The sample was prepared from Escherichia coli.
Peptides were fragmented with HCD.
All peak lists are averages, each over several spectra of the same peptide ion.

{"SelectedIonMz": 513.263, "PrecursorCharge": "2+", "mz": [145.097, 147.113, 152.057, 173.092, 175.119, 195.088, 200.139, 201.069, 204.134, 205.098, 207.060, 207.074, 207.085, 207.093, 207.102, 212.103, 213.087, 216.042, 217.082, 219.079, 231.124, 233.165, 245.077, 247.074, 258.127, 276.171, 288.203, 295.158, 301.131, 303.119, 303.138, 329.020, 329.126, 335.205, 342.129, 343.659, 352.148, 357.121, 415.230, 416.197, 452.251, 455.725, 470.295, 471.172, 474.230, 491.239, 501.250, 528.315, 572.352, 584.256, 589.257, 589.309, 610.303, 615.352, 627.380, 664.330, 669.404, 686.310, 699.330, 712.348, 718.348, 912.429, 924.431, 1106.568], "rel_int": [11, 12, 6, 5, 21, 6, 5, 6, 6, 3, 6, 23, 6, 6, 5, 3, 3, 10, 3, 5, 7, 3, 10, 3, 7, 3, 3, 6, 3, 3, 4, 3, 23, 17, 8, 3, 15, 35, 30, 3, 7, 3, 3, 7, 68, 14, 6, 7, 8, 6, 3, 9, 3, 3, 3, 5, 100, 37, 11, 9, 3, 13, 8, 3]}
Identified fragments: y1 = 175.12 | Y(ph) immonium = 216.04 | y2 = 288.20 | a2 = 329.13 | y6^2+ = 335.21 | b2 = 357.12 | y5 = 572.35 | y6 = 669.40 | y7 = 912.43
Peptide call: IY(ph)PGQVLR, probability 99%
Modifications: phosphorylation on Y2; Molecular formula: C44H73N12O14P; Explained intensity: 34%; Cleavages seen: 5 of 7; From protein: Potassium binding protein Kbp (kbp, P0ADE6); Position in protein: 138-145; Residues the ladder does not order: G4-V6